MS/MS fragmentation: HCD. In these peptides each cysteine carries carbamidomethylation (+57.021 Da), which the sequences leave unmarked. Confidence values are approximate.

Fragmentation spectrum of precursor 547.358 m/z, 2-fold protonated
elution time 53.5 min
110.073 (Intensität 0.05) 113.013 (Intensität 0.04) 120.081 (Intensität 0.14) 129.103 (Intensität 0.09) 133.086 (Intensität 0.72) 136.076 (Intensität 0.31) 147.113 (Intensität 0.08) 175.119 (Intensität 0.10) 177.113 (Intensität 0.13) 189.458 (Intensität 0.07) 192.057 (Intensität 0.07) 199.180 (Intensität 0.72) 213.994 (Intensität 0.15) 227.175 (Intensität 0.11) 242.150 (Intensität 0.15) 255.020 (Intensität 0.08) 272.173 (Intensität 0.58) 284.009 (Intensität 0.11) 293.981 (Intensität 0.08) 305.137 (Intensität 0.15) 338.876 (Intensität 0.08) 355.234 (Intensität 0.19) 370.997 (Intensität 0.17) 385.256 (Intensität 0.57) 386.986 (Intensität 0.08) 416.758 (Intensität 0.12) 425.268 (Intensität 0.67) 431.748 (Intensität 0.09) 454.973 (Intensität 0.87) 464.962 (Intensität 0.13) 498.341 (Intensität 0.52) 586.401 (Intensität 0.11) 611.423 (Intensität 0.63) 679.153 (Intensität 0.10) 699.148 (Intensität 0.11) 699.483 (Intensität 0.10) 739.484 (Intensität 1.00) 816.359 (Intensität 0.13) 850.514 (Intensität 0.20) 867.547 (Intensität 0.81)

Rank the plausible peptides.
LLQQLLLPR - high

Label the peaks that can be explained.
739.484 y6, 867.547 y7, 199.180 a2, 611.423 y5, 272.173 y2, 385.256 y3, 498.341 y4, 850.514 y7-17, 355.234 b3, 242.150 int. LQ, 227.175 b2, 175.119 y1

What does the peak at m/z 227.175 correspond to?
The annotation at m/z 227.175 is b2, which stands for the first 2 residues (LL), charge 1+.